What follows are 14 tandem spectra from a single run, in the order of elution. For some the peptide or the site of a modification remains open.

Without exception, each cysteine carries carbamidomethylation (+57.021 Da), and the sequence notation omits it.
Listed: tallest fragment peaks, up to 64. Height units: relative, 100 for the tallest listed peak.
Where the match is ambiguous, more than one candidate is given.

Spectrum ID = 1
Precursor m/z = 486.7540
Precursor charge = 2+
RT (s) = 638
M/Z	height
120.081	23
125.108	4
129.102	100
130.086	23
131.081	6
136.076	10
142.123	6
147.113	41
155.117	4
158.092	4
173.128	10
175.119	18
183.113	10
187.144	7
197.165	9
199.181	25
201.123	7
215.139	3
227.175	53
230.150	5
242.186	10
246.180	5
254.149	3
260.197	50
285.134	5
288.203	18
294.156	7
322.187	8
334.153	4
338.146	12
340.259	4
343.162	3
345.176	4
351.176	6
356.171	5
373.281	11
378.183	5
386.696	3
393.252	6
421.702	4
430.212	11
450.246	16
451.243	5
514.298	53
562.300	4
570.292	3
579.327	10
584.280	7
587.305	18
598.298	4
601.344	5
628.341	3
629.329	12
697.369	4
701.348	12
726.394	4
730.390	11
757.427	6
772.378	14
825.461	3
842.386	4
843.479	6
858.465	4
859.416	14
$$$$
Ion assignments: 175.119 is y1 +R, 322.187 is y2 +F, 450.246 is y3 +Q, 587.305 is y4 +H, 294.156 is y4++, 701.348 is y5 +N, 351.176 is y5++, 772.378 is y6 +A, 386.696 is y6++, 859.416 is y7 +S, 430.212 is y7++, 201.123 is b2 +LS, 158.092 is y1-NH3, 378.183 is y6-NH3++, 842.386 is y7-NH3, 421.702 is y7-NH3++, 183.113 is b2-H2O, 254.149 is b3-H2O, 173.128 is a2, 120.081 is immonium F
Best match: LSANHQFR
Confidence: 99%
Modified residues: none
Formula: C42H65N15O12
Mass error: -0.3 ppm
Explained intensity: 26%
Precursor neutral mass: 971.493 Da

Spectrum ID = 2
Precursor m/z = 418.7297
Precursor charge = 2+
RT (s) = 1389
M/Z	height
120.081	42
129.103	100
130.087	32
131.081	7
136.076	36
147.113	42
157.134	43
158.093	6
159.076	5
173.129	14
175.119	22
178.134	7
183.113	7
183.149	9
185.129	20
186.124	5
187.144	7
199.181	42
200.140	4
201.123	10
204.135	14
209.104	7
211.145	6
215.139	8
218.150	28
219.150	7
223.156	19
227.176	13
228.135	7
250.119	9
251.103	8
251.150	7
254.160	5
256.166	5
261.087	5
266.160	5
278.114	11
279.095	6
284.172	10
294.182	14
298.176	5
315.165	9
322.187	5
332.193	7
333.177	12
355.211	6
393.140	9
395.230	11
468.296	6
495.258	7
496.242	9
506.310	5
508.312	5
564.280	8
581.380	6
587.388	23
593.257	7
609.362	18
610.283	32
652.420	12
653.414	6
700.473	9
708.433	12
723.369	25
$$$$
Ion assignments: 147.113 is y1 +K, 218.150 is y2 +A, 333.177 is y3 +D, 496.242 is y4 +Y, 610.283 is y5 +N, 723.369 is y6 +L, 227.176 is b2 +IL, 129.103 is y1-H2O, 130.087 is y1-NH3, 200.140 is y2-H2O, 201.123 is y2-NH3, 315.165 is y3-H2O, 593.257 is y5-NH3, 199.181 is a2, 393.140 is internal NYD, 136.076 is immonium Y
Best match: ILNYDAK
Confidence: 95%
Modified residues: none
Formula: C38H61N9O12
Mass error: +1.0 ppm
Explained intensity: 45%
Precursor neutral mass: 835.445 Da

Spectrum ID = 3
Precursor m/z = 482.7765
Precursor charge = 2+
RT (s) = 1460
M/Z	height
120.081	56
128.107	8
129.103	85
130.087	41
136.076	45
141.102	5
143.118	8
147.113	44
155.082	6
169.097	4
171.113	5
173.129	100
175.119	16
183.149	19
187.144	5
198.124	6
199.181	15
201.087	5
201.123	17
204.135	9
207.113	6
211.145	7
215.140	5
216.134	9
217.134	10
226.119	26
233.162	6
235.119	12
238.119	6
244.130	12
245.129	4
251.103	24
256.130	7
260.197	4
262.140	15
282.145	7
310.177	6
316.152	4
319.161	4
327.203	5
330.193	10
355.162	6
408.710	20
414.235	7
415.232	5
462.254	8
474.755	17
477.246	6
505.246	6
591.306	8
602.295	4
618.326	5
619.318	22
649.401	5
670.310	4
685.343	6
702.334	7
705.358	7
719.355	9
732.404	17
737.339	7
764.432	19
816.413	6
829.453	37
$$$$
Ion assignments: 147.113 is y1 +K, 260.197 is y2 +I, 649.401 is y5 +NKF, 764.432 is y6 +D, 201.123 is b2 +LS, 316.152 is b3 +D, 705.358 is b6 +NKF, 129.103 is y1-H2O, 130.087 is y1-NH3, 173.129 is a2, 120.081 is immonium F
Best match: LSDNKFIK
Confidence: 30%
Precursor neutral mass: 963.538 Da

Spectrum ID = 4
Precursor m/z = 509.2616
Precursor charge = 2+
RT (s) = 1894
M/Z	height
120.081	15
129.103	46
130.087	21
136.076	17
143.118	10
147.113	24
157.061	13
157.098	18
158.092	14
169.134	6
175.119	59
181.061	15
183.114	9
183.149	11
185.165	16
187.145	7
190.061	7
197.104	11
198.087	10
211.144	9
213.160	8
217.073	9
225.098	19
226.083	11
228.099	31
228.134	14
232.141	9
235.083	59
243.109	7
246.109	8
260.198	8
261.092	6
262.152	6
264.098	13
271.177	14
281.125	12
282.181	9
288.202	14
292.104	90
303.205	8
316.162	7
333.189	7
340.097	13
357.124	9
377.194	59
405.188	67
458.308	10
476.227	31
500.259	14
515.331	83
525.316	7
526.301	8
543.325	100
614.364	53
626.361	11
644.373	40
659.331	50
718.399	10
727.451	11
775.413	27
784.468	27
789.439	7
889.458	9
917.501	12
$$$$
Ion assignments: 175.119 is y1 +R, 288.202 is y2 +I, 458.308 is y4 +GI, 515.331 is y5 +G, 644.373 is y6 +E, 775.413 is y7 +M, 889.458 is y8 +N, 243.109 is b2 +QN, 158.092 is y1-NH3, 271.177 is y2-NH3, 626.361 is y6-H2O, 225.098 is b2-H2O, 226.083 is b2-NH3, 357.124 is b3-NH3, 500.259 is parent-H2O++, 228.134 is internal GGI
Best match: QNMEGGIIR
Confidence: 99%
Modified residues: none
Formula: C41H72N14O14S
Mass error: +1.3 ppm
Explained intensity: 26%
Precursor neutral mass: 1016.509 Da

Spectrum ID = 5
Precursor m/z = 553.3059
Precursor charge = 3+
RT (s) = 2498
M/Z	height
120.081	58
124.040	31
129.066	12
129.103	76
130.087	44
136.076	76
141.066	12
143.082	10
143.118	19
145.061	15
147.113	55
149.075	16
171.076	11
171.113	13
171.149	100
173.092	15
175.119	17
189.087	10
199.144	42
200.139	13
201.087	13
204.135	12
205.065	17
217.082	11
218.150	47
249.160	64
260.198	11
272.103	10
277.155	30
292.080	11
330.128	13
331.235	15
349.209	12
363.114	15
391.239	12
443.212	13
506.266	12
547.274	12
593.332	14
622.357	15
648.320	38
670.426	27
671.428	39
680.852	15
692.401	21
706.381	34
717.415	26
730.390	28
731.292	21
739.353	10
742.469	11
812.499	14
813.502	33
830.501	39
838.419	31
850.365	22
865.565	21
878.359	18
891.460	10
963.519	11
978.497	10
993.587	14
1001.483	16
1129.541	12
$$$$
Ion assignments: none
Best match: none found
Precursor neutral mass: 1656.896 Da

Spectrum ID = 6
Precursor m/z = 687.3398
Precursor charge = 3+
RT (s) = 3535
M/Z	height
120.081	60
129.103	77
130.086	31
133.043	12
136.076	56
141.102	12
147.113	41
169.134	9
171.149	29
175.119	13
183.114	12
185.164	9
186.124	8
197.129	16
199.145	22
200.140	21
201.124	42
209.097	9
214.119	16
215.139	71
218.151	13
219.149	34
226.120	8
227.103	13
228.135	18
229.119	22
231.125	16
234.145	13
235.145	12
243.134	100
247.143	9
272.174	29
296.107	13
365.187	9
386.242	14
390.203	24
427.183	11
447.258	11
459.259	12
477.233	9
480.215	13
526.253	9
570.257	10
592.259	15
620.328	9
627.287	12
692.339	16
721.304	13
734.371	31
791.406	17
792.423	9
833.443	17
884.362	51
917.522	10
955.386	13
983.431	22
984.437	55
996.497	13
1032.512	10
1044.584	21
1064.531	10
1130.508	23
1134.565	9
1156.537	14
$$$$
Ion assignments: 147.113 is y1 +K, 620.328 is y6, 734.371 is y7 +N, 833.443 is y8 +V, 996.497 is y9 +Y, 1156.537 is y10 +C, 692.339 is b6, 791.406 is b7 +V, 1064.531 is b9 +IC, 129.103 is y1-H2O, 130.086 is y1-NH3, 570.257 is y10-NH3++, 133.043 is immonium C(cam), 136.076 is immonium Y
Best match: KHPEAEVICYVNSSAEVK
Confidence: 90%
Modified residues: only the fixed ones
Formula: C89H142N24O30S
Mass error: -3.3 ppm
Explained intensity: 26%
Precursor neutral mass: 2058.998 Da

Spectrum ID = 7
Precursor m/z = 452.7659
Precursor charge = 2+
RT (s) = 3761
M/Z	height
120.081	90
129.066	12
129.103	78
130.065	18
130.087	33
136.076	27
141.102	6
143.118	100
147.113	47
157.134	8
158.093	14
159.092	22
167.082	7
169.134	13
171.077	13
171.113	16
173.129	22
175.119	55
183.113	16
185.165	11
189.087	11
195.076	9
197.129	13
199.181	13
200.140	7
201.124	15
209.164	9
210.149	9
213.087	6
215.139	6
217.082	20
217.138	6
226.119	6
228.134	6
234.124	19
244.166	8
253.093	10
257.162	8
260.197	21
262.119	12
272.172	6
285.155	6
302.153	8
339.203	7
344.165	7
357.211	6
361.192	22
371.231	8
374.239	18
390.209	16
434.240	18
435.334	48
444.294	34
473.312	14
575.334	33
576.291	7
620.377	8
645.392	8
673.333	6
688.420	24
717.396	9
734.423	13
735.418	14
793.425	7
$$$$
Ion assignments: 147.113 is y1 +K, 260.197 is y2 +L, 374.239 is y3 +N, 473.312 is y4 +V, 620.377 is y5 +F, 734.423 is y6 +N, 171.113 is b2 +GI, 285.155 is b3 +N, 129.103 is y1-H2O, 130.087 is y1-NH3, 357.211 is y3-NH3, 717.396 is y6-NH3, 143.118 is a2, 257.162 is a3, 120.081 is immonium F
Best match: GINFVNLK
Confidence: 95%
Modified residues: none
Formula: C42H69N11O11
Mass error: -0.6 ppm
Explained intensity: 40%
Precursor neutral mass: 903.517 Da

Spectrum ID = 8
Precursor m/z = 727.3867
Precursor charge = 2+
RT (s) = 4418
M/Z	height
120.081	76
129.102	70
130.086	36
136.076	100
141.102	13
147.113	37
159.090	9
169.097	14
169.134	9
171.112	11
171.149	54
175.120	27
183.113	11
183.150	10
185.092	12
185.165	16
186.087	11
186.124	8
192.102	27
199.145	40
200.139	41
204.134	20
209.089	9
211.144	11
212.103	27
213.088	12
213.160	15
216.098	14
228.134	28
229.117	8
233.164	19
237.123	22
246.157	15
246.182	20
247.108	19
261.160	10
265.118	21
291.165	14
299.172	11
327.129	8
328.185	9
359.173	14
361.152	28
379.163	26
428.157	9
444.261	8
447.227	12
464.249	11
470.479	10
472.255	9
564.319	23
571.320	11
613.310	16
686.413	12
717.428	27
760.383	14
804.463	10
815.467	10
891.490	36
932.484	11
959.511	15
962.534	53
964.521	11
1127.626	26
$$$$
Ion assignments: 147.113 is y1 +K, 246.182 is y2 +V, 717.428 is y6, 804.463 is y7 +S, 891.490 is y8 +S, 962.534 is y9 +A, 265.118 is b2 +YT, 379.163 is b3 +N, 129.102 is y1-H2O, 130.086 is y1-NH3, 247.108 is b2-H2O, 361.152 is b3-H2O, 237.123 is a2, 299.172 is internal NLA, 359.173 is internal PNF, 472.255 is internal PNFI, 120.081 is immonium F, 136.076 is immonium Y
Best match: YTNLASSPNFIVK
Confidence: 98%
Modified residues: none
Formula: C67H104N16O20
Mass error: -1.7 ppm
Explained intensity: 46%
Precursor neutral mass: 1452.759 Da

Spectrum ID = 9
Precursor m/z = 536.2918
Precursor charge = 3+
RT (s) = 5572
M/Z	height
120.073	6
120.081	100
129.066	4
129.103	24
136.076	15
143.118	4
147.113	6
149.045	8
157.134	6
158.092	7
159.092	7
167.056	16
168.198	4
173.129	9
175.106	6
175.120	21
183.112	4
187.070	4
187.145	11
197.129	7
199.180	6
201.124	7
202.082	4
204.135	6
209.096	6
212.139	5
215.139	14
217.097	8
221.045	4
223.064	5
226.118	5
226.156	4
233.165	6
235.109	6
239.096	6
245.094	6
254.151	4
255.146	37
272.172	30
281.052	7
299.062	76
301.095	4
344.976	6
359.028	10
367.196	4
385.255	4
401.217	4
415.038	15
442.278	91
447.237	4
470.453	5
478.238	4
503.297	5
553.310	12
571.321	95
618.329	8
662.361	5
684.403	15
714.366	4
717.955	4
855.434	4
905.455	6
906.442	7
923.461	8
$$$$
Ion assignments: 175.120 is y1 +R, 272.172 is y2 +P, 385.255 is y3 +L, 442.278 is y4 +G, 571.321 is y5 +E, 684.403 is y6 +I, 503.297 is b4, 618.329 is b5 +D, 923.461 is b8 +FGT, 158.092 is y1-NH3, 255.146 is y2-NH3, 553.310 is y5-H2O, 245.094 is b2-NH3, 905.455 is b8-H2O, 906.442 is b8-NH3, 187.070 is internal EG, 187.145 is internal TI-CO, 197.129 is internal TI-H2O, 215.139 is internal TI, 120.081 is immonium F
Best match: FNKLDFGTIEGLPR
Confidence: 99%
Modified residues: none
Formula: C74H115N19O21
Mass error: +1.3 ppm
Explained intensity: 58%
Precursor neutral mass: 1605.854 Da

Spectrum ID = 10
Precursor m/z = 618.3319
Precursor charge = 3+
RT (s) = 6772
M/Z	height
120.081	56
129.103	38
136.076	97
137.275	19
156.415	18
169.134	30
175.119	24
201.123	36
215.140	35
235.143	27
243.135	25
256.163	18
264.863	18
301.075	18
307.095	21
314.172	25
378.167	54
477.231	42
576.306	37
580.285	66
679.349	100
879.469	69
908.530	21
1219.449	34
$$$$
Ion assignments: 175.119 is y1 +R, 580.285 is y4 +QNY, 679.349 is y5 +V, 879.469 is y7 +SL, 378.167 is b3 +VYD, 477.231 is b4 +V, 576.306 is b5 +V, 235.143 is a2, 201.123 is internal SL, 215.140 is internal IE-CO, 243.135 is internal IE, 314.172 is internal DVV, 136.076 is immonium Y
Best match: VYDVVIEGVSLVQNYR
Confidence: 90%
Modified residues: none
Formula: C84H133N21O26
Mass error: +0.4 ppm
Explained intensity: 69%
Precursor neutral mass: 1851.974 Da

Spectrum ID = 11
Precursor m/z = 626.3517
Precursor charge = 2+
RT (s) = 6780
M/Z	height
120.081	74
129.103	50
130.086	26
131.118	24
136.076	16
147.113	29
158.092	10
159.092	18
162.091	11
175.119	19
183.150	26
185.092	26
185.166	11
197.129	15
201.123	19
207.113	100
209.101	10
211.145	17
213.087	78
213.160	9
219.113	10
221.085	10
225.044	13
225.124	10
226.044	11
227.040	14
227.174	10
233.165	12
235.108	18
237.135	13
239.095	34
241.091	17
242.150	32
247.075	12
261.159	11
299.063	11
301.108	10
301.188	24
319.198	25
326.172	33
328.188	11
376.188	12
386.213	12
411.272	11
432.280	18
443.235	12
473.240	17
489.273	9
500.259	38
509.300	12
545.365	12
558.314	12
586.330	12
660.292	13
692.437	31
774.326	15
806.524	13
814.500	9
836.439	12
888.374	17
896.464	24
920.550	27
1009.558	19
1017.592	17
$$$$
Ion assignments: 147.113 is y1 +K, 319.198 is y3 +TA, 432.280 is y4 +L, 545.365 is y5 +L, 692.437 is y6 +F, 920.550 is y8 +DI, 1017.592 is y9 +P, 509.300 is y9++, 235.108 is b2 +SF, 129.103 is y1-H2O, 130.086 is y1-NH3, 201.123 is y2-NH3, 301.188 is y3-H2O, 207.113 is a2, 326.172 is internal PDI, 376.188 is internal DIF, 473.240 is internal FPDI, 489.273 is internal DIFL, 120.081 is immonium F
Best match: SFPDIFLLTAK
Confidence: 95%
Modified residues: none
Formula: C61H94N12O16
Mass error: -1.8 ppm
Explained intensity: 43%
Precursor neutral mass: 1250.689 Da

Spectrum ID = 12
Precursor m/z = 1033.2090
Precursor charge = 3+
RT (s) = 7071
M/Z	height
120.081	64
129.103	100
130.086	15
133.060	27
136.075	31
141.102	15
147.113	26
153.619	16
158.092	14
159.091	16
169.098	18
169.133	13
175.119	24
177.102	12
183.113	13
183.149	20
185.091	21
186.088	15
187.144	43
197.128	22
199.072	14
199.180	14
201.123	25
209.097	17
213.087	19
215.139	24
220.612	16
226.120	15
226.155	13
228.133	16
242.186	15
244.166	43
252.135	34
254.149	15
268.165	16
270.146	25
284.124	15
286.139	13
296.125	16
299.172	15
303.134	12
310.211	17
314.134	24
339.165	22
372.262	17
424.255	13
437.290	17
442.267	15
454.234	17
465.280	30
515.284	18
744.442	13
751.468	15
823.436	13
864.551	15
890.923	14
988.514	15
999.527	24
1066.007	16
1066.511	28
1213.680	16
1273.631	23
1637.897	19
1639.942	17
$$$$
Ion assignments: none
Best match: none found
Precursor neutral mass: 3096.605 Da

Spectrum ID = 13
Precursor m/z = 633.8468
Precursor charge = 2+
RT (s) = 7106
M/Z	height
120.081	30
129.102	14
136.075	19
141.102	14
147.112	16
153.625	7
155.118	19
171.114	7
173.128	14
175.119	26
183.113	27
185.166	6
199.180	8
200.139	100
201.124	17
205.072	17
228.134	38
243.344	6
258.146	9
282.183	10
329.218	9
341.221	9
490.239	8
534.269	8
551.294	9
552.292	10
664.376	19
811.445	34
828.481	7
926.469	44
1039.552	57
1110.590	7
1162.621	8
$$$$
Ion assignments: 175.119 is y1 +R, 551.294 is y4 +NVY, 664.376 is y5 +L, 811.445 is y6 +F, 926.469 is y7 +D, 1039.552 is y8 +L, 228.134 is b2 +NL, 341.221 is b3 +L, 534.269 is y4-NH3, 200.139 is a2, 120.081 is immonium F, 136.075 is immonium Y
Best match: NLLDFLNVYR
Confidence: 98%
Modified residues: none
Formula: C59H91N15O16
Mass error: +1.8 ppm
Explained intensity: 62%
Precursor neutral mass: 1265.679 Da

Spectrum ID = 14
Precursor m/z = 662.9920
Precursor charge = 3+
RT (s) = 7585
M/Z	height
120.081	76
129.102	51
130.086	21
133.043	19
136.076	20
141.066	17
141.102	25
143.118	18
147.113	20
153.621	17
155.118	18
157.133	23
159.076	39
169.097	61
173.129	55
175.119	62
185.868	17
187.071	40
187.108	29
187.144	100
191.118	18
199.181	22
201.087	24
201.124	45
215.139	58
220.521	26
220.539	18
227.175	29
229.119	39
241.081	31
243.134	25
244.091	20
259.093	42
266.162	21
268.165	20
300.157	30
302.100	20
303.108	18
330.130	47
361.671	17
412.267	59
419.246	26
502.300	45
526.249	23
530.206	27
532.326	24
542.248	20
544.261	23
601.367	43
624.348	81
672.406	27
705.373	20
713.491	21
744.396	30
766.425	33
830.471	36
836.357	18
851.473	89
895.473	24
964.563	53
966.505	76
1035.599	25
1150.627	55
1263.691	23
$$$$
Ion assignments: none
Best match: unknown
Precursor neutral mass: 1985.954 Da

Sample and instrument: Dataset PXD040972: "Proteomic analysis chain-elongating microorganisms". Sample details: organism: Clostridium kluyveri-dominated enrichment culture; material: cell pellet; medium: mineral medium. Proteolysis was carried out with trypsin. Spectra from Q Exactive, fragmentation method HCD.